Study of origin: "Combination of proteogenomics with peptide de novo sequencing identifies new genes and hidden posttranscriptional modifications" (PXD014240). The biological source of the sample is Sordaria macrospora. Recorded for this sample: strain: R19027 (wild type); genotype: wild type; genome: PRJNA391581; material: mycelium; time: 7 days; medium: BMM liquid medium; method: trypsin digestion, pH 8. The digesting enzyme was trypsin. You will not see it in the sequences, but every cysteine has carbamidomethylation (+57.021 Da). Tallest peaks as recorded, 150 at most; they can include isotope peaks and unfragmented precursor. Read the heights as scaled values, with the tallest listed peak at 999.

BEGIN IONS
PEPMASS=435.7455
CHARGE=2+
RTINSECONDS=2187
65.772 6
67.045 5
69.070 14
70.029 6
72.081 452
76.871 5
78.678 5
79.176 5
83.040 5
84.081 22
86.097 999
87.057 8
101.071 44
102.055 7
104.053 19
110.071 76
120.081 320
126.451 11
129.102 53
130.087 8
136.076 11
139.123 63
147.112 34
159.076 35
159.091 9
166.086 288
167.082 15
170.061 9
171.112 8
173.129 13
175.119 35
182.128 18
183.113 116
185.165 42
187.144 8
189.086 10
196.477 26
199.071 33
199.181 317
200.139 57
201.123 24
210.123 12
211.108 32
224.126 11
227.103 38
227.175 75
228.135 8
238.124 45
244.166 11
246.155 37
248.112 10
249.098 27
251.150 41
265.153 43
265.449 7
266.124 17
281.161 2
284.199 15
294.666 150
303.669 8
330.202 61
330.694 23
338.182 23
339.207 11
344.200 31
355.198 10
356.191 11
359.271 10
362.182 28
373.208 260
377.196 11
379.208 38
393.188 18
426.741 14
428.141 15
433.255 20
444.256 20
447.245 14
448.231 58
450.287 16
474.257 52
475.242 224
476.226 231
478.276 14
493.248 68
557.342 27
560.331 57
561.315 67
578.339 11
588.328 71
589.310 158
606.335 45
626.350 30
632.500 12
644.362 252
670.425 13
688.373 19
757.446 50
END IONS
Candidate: QVQHLVF, 80%; else something else, 20%
Assignments: 86.10 imm. L/I, 72.08 imm. V, 120.08 imm. F, 166.09 y1, 476.23 b4-NH3, 475.24 b4-H2O, 589.31 b5-NH3, 294.67 b5-H2O++, 110.07 imm. H, 588.33 b5-H2O, 493.25 b4, 200.14 a2, 606.34 b5, 238.12 b4-H2O++, 101.07 a1, 265.15 y2, 251.15 HL internal, 379.21 QHL internal, 211.11 b2-NH3, 344.20 b6-H2O++, 338.18 b3-H2O, 688.37 b6-NH3, 266.12 QH internal, 426.74 precursor-H2O++, 478.28 VQHL internal, 210.12 b2-H2O, 356.19 b3, 578.34 a5, 303.67 b5++, 228.14 b2